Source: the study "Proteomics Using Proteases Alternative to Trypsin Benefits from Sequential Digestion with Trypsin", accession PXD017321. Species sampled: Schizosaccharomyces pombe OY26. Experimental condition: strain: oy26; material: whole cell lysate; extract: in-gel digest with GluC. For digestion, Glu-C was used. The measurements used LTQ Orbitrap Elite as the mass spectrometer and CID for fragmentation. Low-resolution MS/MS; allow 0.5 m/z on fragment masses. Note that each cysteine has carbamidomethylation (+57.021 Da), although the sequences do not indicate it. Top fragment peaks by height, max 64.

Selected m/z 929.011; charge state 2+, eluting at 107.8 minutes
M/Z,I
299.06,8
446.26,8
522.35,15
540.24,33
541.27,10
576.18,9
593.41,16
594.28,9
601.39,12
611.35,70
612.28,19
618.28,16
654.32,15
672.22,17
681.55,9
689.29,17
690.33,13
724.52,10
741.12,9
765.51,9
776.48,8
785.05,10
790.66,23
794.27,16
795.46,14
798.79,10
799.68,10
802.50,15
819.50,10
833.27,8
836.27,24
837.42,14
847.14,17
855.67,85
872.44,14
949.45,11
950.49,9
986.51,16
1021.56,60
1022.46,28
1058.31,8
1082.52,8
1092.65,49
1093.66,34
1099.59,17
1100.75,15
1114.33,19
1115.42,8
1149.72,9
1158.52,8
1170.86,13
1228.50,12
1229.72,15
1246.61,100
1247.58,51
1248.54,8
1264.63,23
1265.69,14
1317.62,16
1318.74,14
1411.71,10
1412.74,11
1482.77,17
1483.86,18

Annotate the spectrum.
[(446.26, "y4"), (836.27, "y8"), (949.45, "y9 +L"), (1246.61, "y12 +PSL"), (1317.62, "y13 +A"), (299.06, "b3 +VQA"), (540.24, "b5 +KI"), (611.35, "b6 +A"), (795.46, "b8 +PS"), (1021.56, "b10 +LL"), (1092.65, "b11 +A"), (1149.72, "b12 +G"), (1264.63, "b13 +D"), (1411.71, "b14 +F"), (1482.77, "b15 +A"), (855.67, "b17++ +NL"), (576.18, "y5-NH3"), (1412.74, "y14-H2O"), (522.35, "b5-H2O"), (593.41, "b6-H2O or y5"), (541.27, "b5 13C"), (612.28, "b6 13C"), (837.42, "y8 13C"), (1022.46, "b10 13C"), (1093.66, "b11 13C"), (1247.58, "y12 13C"), (1265.69, "b13 13C"), (1318.74, "y13 13C"), (1483.86, "b15 13C")]

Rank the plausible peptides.
VQAKIAPSLLAGDFANLE
ID confidence: firm

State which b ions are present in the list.
b3, b5, b6, b8, b10, b11, b12, b13, b14, b15 and b17.